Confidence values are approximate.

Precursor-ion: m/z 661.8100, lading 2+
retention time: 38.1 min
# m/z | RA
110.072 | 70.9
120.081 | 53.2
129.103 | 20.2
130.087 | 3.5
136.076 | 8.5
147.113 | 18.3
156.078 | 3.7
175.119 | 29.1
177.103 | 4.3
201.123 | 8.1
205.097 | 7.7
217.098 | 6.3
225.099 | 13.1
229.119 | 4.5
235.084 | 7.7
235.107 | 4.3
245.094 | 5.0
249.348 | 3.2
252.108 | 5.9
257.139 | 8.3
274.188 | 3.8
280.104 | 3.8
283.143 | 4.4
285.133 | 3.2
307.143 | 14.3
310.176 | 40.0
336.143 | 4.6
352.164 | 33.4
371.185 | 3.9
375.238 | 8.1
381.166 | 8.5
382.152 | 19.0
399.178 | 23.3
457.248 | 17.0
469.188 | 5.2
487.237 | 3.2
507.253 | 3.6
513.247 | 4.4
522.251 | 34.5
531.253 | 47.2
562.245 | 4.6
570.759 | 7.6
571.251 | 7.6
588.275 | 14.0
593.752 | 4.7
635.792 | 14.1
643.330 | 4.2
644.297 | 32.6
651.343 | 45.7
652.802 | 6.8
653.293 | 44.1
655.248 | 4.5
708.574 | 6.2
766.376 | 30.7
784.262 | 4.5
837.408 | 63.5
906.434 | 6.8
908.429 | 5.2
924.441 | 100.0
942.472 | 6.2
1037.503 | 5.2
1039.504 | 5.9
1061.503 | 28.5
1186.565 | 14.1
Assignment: FNHSADFETVR
Reliability: 99%
Modified residues: none; Theoretical neutral mass: 1321.6051 Da; Share of listed intensity explained: 66%; Bond coverage: 9 of 10; From protein: Actin-related protein 2 (ACTR2, P61160); Taxon: Homo sapiens
What each peak is:
imm(H): 110.072
imm(F): 120.081
y1: 175.119
internal TV: 201.123
internal HS: 225.099
b2-NH3: 245.094
internal NH: 252.108
y2: 274.188
a3: 371.185
y3: 375.238
b3-H2O: 381.166
b3-NH3: 382.152
b3: 399.178
b4-NH3: 469.188
y9-H2O^2+: 522.251
y9^2+: 531.253
y10^2+: 588.275
y5: 651.343
precursor-H2O^2+: 652.802
precursor-NH3^2+: 653.293
b6-NH3: 655.248
y6: 766.376
y7: 837.408
y8-H2O: 906.434
y8: 924.441
y9: 1061.503

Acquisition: The specimen is from Homo sapiens. Note that fragmentation was by HCD.